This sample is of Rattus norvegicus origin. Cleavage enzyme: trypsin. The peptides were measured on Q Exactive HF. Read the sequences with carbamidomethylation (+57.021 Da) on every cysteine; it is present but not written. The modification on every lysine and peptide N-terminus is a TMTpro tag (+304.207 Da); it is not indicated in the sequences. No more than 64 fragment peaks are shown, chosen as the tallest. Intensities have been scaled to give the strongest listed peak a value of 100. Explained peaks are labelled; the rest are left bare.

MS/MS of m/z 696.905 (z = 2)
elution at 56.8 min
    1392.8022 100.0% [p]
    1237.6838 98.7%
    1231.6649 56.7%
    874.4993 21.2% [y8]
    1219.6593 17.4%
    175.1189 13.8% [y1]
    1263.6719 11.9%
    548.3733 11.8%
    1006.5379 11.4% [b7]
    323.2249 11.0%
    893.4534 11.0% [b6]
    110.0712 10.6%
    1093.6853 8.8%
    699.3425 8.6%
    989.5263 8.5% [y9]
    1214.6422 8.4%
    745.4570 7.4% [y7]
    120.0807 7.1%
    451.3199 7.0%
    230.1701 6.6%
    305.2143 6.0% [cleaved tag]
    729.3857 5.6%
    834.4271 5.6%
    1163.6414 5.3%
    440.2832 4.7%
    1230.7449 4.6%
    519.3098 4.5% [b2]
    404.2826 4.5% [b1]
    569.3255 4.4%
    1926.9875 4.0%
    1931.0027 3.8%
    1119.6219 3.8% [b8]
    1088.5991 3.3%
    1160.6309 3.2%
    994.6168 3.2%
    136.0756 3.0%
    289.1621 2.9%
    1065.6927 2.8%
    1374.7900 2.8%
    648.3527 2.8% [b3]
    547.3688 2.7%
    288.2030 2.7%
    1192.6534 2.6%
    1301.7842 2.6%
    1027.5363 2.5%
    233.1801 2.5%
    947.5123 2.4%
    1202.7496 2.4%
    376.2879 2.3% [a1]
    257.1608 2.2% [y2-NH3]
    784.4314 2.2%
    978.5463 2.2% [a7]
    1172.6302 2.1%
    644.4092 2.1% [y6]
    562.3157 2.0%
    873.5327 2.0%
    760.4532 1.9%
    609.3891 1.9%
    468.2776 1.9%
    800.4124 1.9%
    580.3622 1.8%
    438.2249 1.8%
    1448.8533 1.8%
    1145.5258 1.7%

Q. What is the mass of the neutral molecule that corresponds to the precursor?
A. 1391.795 Da, obtained as 2 × (m/z − 1.00728).

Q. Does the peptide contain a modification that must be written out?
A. No, none.

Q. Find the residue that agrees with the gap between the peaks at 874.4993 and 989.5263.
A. The difference is 115.0270, which corresponds to aspartate (D), residue mass 115.0269.

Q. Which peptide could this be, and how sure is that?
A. VDETSGLIVR [almost certain]

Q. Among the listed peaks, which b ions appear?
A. b1, b2, b3, b6, b7 and b8.

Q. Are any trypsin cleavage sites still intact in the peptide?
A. Count: 0.